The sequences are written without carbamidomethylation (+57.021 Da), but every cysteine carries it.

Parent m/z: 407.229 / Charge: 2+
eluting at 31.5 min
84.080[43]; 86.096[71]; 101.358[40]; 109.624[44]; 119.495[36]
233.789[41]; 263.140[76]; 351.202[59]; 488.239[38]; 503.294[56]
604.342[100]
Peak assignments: nothing assigned
Ranked matches: none found

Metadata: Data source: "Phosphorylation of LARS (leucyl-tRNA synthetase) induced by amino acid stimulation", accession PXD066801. Sampled organism(s): Homo sapiens. HEK293T cells transfected with FLAG-LARS; RIPA lysis, anti-FLAG resin pull-down, SDS-PAGE, in-gel trypsin digestion of LARS band, graphite desalting; label-free LC-MS/MS on Orbitrap Eclipse. Recorded for this sample: strain: HEK293T; material: cells; genotype: overexpression of FLAG-tagged LARS; extract: anti-FLAG affinity purification, in-gel digest of LARS band. Proteolytic enzyme: trypsin. These spectra were measured on Orbitrap Eclipse.